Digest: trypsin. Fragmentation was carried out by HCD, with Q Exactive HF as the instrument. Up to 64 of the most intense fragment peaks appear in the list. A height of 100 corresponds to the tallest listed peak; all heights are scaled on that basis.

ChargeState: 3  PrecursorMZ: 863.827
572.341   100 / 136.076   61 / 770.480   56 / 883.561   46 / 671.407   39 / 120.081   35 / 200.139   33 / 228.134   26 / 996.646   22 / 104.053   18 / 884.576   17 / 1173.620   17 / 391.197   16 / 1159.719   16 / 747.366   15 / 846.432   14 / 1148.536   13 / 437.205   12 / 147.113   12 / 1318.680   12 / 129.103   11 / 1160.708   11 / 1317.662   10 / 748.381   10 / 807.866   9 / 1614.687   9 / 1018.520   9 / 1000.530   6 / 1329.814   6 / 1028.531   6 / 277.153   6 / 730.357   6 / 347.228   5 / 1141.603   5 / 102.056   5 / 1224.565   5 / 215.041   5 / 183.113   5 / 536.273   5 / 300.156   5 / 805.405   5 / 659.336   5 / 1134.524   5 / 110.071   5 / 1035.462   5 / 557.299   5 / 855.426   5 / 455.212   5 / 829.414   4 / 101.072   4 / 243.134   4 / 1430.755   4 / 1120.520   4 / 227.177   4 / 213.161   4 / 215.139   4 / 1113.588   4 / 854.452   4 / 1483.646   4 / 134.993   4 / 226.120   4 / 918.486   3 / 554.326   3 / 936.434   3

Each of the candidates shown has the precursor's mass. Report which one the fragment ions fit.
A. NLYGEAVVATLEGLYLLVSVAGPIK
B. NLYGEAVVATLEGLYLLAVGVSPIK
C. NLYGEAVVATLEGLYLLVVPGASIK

C, sequence NLYGEAVVATLEGLYLLVVPGASIK.

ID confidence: 99%
Ion assignments: 102.056 Imm-E, 129.103 y1-H2O, 136.076 Imm-Y, 147.113 y1, 200.139 a2, 213.161 internal LV, 215.139 internal TL, 226.120 internal PGA, 227.177 internal LL, 228.134 b2, 243.134 internal LE, 277.153 internal LY, 300.156 internal EAV, 347.228 y3, 391.197 b3, 554.326 y6-H2O, 572.341 y6, 671.407 y7, 747.366 b7, 770.480 y8, 829.414 b8-NH3, 846.432 b8, 883.561 y9, 996.646 y10, 1018.520 b10, 1113.588 b11-H2O, 1159.719 y11, 1317.662 b13, 1329.814 y13, 1430.755 b14